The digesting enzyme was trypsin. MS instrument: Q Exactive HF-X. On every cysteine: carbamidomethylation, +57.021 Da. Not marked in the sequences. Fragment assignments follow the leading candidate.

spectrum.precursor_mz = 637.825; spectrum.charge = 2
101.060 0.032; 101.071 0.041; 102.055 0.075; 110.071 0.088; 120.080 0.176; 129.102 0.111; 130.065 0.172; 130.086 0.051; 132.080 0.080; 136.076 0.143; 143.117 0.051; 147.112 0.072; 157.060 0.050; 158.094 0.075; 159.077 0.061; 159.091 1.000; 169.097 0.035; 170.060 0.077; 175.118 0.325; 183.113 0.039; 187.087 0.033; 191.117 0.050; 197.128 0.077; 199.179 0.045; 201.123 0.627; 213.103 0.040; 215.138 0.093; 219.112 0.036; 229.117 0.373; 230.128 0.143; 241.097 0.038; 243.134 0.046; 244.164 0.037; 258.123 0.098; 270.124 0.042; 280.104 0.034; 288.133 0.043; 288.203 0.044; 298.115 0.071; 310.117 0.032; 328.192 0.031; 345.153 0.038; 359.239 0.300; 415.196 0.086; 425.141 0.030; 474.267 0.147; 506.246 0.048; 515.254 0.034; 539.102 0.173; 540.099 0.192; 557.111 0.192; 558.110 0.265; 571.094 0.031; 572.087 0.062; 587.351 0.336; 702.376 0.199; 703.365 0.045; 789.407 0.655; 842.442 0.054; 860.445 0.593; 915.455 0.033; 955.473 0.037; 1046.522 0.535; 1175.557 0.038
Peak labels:
102.055  imm. E
158.094  y1-NH3
159.077  internal-AS
159.091  imm. W
175.118  y1
201.123  a2
229.117  b2
230.128  internal-WA-CO
258.123  internal-WA
288.203  y2
345.153  internal-WAS
359.239  y3
415.196  b3
474.267  y4
515.254  y9-NH3++
587.351  y5
702.376  y6
789.407  y7
860.445  y8
1046.522  y9
1175.557  y10
First choice: VEWASDLDALR (very strong)
Cleavages seen: 10 of 10 | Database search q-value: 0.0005 | Stretches of unproven order: none